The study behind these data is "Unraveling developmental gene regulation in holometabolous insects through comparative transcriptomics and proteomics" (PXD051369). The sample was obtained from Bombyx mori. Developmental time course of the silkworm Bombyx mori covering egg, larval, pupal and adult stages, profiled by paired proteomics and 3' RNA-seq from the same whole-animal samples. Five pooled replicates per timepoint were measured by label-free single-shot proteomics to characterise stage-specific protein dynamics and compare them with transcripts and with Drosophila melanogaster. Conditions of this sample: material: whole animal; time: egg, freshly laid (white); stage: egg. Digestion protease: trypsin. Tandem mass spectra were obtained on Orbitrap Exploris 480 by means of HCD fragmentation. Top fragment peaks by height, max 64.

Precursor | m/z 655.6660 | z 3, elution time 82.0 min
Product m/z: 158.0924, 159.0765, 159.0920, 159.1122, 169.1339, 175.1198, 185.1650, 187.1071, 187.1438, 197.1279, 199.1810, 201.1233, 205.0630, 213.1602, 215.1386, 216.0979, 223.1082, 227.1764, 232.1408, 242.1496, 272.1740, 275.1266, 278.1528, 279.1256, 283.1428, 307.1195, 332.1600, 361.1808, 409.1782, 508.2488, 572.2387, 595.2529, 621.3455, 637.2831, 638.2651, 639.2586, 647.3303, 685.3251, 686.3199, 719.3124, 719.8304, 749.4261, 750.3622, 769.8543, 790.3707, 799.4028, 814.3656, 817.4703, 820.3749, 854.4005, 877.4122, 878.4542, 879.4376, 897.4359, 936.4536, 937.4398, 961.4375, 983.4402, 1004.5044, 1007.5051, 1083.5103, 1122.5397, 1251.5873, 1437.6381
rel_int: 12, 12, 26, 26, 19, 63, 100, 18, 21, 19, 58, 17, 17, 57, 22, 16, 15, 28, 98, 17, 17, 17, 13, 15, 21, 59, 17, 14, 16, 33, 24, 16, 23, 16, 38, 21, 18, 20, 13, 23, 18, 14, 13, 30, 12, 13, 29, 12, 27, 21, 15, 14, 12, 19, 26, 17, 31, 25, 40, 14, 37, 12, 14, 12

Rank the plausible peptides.
* IVITTGEEDEEKLFGER | 99%

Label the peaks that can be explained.
158.0924 → y1-NH3
175.1198 → y1
185.1650 → a2
213.1602 → b2
361.1808 → y3
508.2488 → y4
621.3455 → y5
749.4261 → y6
769.8543 → y13++
820.3749 → y14++
1007.5051 → y8
1122.5397 → y9
1251.5873 → y10
1437.6381 → y12

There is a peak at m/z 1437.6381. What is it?
The signal at m/z 1437.6381 is annotated y12: the last 12 residues (GEEDEEKLFGER), charge 1+.

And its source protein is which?
E3 SUMO-protein ligase RanBP2 (A0A8R2M252), residues 2508 to 2524.

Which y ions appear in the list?
y1, y3, y4, y5, y6, y8, y9, y10, y12, y13 and y14.